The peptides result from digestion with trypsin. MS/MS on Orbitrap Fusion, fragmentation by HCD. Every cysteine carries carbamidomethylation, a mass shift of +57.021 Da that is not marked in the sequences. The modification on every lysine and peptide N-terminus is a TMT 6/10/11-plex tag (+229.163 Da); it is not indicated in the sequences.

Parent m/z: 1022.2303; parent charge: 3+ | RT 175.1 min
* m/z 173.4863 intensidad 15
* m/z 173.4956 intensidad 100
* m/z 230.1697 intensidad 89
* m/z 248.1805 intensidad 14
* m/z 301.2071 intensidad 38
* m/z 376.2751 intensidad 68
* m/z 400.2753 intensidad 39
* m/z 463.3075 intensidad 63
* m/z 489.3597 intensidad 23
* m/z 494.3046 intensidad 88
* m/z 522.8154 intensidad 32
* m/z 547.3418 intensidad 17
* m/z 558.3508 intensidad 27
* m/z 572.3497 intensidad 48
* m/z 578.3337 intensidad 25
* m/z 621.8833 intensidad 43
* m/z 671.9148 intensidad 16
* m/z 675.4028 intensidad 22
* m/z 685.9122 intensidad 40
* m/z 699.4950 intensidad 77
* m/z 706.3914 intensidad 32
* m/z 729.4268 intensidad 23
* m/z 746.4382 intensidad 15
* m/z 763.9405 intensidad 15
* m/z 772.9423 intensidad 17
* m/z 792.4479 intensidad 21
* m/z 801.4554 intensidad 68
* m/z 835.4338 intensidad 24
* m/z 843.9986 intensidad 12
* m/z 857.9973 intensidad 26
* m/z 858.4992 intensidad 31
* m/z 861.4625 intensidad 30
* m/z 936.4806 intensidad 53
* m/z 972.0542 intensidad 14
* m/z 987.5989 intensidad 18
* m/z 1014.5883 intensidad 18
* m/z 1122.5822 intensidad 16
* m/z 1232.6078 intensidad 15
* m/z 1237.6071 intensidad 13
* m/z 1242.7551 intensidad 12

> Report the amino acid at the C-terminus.
Lysine [K].

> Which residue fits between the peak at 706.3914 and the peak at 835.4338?
The residue matching the gap of 129.0424 is glutamate (E), residue mass 129.0426.

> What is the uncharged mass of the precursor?
Neutral mass = 3 × (m/z − 1.00728) = 3063.669 Da.

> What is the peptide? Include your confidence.
WKVDGVVQSSGILDSVTEQDSK
ID confidence: 99%

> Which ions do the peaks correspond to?
230.17 cleaved tag, 376.28 y1, 463.31 y2, 494.30 b4^2, 522.82 b5^2, 572.35 b6^2, 578.33 y3, 621.88 b7^2, 685.91 b8^2, 706.39 y4, 729.43 b9^2, 763.94 b10-H2O^2, 772.94 b10^2, 792.45 b11-H2O^2, 801.46 b11^2, 835.43 y5, 858.00 b12^2, 858.50 b12^2 13C, 936.48 y6, 972.05 b14^2, 987.60 b4, 1122.58 y8, 1237.61 y9, 1242.76 b7